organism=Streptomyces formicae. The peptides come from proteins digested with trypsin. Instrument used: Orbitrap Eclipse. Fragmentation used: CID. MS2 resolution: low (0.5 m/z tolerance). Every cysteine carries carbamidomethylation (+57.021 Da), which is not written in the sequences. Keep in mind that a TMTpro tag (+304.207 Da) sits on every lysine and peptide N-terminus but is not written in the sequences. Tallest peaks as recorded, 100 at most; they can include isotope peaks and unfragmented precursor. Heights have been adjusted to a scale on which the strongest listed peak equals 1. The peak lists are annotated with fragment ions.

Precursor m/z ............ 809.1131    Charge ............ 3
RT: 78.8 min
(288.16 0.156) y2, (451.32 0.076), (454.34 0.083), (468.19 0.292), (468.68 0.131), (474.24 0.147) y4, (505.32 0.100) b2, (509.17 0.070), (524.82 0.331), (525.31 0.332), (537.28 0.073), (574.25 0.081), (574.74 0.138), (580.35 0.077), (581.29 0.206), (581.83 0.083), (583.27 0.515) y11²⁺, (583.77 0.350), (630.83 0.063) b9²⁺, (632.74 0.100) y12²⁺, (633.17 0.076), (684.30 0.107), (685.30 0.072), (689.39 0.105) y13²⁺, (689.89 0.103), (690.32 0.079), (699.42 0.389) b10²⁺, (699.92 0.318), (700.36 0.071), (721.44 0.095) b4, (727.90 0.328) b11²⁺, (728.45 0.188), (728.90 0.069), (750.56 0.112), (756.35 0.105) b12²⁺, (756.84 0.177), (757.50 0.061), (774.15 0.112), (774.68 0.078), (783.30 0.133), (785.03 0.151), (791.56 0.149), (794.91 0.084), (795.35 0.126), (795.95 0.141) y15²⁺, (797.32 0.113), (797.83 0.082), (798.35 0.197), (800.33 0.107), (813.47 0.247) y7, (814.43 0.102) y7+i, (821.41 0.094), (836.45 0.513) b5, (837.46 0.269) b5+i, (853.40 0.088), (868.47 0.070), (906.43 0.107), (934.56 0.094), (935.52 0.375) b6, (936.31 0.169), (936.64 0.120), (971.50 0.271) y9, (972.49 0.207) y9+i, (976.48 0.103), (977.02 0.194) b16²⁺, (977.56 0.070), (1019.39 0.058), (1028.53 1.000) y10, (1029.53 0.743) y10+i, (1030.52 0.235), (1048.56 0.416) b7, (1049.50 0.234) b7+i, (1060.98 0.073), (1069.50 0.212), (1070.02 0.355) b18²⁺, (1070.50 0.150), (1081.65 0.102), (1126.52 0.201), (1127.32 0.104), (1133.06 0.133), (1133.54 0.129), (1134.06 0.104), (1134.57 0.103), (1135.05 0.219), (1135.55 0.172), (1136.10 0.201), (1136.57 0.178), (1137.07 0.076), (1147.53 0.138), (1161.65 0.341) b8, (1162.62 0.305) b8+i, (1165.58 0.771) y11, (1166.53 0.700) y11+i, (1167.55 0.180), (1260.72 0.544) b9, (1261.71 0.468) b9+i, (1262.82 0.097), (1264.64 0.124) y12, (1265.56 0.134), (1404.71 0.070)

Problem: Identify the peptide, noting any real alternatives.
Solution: TVTDDVLLVHGGTPLEGEIR
Probability correct: 99%

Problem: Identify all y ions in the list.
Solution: y2, y4, y7, y9, y10, y11, y12, y13 and y15.

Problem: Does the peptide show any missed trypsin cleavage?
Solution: No site was missed.

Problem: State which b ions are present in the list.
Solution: b2, b4, b5, b6, b7, b8, b9, b10, b11, b12, b16 and b18.